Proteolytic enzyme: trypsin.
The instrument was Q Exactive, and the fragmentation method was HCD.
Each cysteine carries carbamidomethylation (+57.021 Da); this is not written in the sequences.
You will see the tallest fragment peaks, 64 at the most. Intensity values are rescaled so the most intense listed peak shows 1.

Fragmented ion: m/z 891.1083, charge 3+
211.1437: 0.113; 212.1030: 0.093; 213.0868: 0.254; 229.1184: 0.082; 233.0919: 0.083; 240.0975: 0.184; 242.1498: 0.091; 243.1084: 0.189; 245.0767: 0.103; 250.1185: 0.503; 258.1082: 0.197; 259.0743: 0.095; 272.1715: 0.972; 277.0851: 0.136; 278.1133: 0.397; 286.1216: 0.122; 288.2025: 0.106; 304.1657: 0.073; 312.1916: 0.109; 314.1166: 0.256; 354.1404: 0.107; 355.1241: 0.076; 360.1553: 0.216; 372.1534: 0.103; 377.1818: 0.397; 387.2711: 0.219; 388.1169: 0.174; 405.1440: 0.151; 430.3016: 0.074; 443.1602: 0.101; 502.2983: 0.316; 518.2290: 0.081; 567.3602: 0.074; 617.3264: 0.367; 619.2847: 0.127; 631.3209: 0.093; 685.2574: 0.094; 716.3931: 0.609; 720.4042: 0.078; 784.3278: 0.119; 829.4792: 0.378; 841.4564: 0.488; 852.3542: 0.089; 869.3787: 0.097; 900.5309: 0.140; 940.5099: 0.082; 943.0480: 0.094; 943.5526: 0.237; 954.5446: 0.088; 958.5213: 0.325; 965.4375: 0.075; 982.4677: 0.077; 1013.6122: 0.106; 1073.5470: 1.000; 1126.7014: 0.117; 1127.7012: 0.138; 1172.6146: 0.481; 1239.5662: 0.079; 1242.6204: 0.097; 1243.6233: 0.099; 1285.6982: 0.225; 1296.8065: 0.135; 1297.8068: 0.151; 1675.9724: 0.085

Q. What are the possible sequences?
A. NYVNQSYLQEM(ox)LVDEIVDDVLR, probability 0.99

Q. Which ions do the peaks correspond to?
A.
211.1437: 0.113 ?; 212.1030: 0.093 ?; 213.0868: 0.254 ?; 229.1184: 0.082 ?; 233.0919: 0.083 ?; 240.0975: 0.184 internal QE-H2O; 242.1498: 0.091 internal LQ; 243.1084: 0.189 internal NQ; 245.0767: 0.103 internal DE; 250.1185: 0.503 a2; 258.1082: 0.197 internal QE; 259.0743: 0.095 internal EM(ox)-H2O; 272.1715: 0.972 ?; 277.0851: 0.136 internal EM(ox); 278.1133: 0.397 b2; 286.1216: 0.122 ?; 288.2025: 0.106 y2; 304.1657: 0.073 ?; 312.1916: 0.109 ?; 314.1166: 0.256 ?; 354.1404: 0.107 ?; 355.1241: 0.076 ?; 360.1553: 0.216 b3-NH3; 372.1534: 0.103 ?; 377.1818: 0.397 b3; 387.2711: 0.219 y3; 388.1169: 0.174 ?; 405.1440: 0.151 internal QEM(ox); 430.3016: 0.074 ?; 443.1602: 0.101 ?; 502.2983: 0.316 y4; 518.2290: 0.081 internal LQEM(ox); 567.3602: 0.074 ?; 617.3264: 0.367 y5; 619.2847: 0.127 b5; 631.3209: 0.093 ?; 685.2574: 0.094 ?; 716.3931: 0.609 y6; 720.4042: 0.078 ?; 784.3278: 0.119 ?; 829.4792: 0.378 y7; 841.4564: 0.488 ?; 852.3542: 0.089 b7-NH3; 869.3787: 0.097 b7; 900.5309: 0.140 ?; 940.5099: 0.082 y8-H2O; 943.0480: 0.094 ?; 943.5526: 0.237 ?; 954.5446: 0.088 ?; 958.5213: 0.325 y8; 965.4375: 0.075 b8-NH3; 982.4677: 0.077 b8; 1013.6122: 0.106 ?; 1073.5470: 1.000 y9; 1126.7014: 0.117 ?; 1127.7012: 0.138 ?; 1172.6146: 0.481 y10; 1239.5662: 0.079 b10; 1242.6204: 0.097 ?; 1243.6233: 0.099 ?; 1285.6982: 0.225 y11; 1296.8065: 0.135 ?; 1297.8068: 0.151 ?; 1675.9724: 0.085 ?
Probable second peptide in the scan: AIASLVSDEELNPDFILPLPFDPR (3+), giving y2 272.1715, y5 631.3209, y7 841.4564, y8 954.5446, b12 1242.6204